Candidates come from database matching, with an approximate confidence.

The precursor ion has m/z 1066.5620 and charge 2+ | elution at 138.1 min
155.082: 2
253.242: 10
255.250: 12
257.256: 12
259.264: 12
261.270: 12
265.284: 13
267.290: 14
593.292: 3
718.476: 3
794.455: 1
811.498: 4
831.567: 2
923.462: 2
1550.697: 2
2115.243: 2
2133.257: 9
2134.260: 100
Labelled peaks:
593.29 y6
811.50 b5
First choice: [+304.2071]-QAPPLPTGLSASDPGTATF
Probability: 0.60
Close rivals: other, probability 0.40
Neutral mass: 2131.109 Da

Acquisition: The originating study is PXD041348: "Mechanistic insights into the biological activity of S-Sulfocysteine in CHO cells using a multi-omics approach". Species of origin: Cricetulus griseus. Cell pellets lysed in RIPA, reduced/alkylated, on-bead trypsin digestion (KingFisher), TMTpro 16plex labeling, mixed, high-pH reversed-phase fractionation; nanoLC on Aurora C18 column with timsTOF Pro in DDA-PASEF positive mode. Sample details: run type: fraction series; strain: CHO-K1 GS; material: cells; extract: tryptic peptides, high pH reversed-phase fraction; fraction: fraction 3. Proteolysis was carried out with trypsin. Measurements were performed with timsTOF Pro as the instrument.